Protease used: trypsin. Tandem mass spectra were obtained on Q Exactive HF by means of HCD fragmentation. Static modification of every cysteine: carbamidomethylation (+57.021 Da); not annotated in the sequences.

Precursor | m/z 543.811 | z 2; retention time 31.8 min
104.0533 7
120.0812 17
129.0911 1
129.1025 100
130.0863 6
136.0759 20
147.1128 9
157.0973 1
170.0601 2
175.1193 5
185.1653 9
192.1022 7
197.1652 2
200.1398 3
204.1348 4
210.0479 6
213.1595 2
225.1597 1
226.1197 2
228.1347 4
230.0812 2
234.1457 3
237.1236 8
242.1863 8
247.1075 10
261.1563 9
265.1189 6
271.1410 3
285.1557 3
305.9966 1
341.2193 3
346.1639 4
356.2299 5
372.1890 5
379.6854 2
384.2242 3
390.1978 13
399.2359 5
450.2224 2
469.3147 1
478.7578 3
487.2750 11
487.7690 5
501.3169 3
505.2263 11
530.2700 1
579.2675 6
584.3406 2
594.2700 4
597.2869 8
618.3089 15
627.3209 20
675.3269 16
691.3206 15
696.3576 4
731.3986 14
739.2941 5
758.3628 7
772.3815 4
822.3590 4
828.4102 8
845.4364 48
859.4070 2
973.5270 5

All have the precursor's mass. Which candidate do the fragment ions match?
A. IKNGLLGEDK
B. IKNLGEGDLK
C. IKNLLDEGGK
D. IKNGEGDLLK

Pick C, IKNLLDEGGK.

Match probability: 99%
Fragment matches: 147.1128: y1 +K; 204.1348: y2 +G; 261.1563: y3 +G; 390.1978: y4 +E; 505.2263: y5 +D; 618.3089: y6 +L; 731.3986: y7 +L; 845.4364: y8 +N; 973.5270: y9 +K; 487.2750: y9^2+; 242.1863: b2 +IK; 356.2299: b3 +N; 469.3147: b4 +L; 129.1025: y1-H2O; 130.0863: y1-NH3; 372.1890: y4-H2O; 828.4102: y8-NH3; 478.7578: y9-NH3^2+; 225.1597: b2-NH3; 341.2193: internal-NLL